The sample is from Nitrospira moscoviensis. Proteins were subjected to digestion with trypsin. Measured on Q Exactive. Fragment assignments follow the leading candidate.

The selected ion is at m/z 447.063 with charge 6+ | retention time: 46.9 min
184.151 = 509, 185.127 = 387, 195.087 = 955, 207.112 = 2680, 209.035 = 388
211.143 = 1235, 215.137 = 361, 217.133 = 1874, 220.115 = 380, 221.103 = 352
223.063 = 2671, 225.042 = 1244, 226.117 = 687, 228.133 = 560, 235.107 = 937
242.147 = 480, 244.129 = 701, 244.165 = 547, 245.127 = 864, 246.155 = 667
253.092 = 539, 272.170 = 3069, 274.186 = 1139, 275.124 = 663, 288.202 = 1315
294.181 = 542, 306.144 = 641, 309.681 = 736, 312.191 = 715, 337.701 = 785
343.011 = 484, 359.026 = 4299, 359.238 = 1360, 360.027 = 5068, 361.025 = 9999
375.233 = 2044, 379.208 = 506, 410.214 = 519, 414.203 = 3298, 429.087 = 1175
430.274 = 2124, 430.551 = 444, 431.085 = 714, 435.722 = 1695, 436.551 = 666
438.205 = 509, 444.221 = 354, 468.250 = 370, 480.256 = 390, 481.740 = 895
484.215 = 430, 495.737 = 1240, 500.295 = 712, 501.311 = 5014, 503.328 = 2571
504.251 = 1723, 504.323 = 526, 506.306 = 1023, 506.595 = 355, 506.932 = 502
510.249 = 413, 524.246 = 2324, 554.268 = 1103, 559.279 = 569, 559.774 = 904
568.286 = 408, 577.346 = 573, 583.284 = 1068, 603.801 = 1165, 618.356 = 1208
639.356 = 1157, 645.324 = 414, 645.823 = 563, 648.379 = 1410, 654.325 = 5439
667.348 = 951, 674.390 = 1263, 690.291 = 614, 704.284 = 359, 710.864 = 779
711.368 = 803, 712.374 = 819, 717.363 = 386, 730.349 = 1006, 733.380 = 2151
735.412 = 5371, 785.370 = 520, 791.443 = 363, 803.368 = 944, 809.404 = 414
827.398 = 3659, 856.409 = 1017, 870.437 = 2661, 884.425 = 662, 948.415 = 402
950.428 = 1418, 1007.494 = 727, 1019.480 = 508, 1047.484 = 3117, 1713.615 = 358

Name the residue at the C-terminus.
R = arginine.

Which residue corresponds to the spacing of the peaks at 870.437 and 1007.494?
The separation is 137.057, consistent with histidine (H) at residue mass 137.059.

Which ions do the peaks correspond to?
274.186 -> y2 +VR, 375.233 -> y3 +T, 503.328 -> y4 +K, 618.356 -> y5 +D, 309.681 -> y5^2+, 733.380 -> y6 +D, 870.437 -> y7 +H, 435.722 -> y7^2+, 1007.494 -> y8 +H, 504.251 -> y8^2+, 568.286 -> y9^2+ +Q, 603.801 -> y10^2+ +A, 654.325 -> y11^2+ +T, 436.551 -> y11^3+, 710.864 -> y12^2+ +I, 506.595 -> y13^3+ +P, 245.127 -> b2 +PF, 500.295 -> b4 +VR, 712.374 -> b6 +PD, 827.398 -> b7 +D, 414.203 -> b7^2+, 495.737 -> b8^2+ +Y, 1047.484 -> b9 +G, 524.246 -> b9^2+, 559.279 -> y9-18^2+, 217.133 -> a2, 444.221 -> parent-17^6+, 294.181 -> int PIT-18, 312.191 -> int PIT, 438.205 -> int TAQH, 468.250 -> int VRPD, 484.215 -> int RPDD, 506.932 -> y13^3+ isotope, 711.368 -> y12^2+ isotope

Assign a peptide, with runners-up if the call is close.
PFVRPDDYGIPITAQHHDDKTVR
Estimated confidence: 0.99

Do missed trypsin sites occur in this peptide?
After K20; 1 in total.

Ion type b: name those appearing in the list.
b2, b4, b6, b7, b8 and b9.

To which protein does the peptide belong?
Putative Nitrite oxidoreductase, alpha subunit (NITMOv2_4538, A0A0K2GJY5), residues 862 to 884.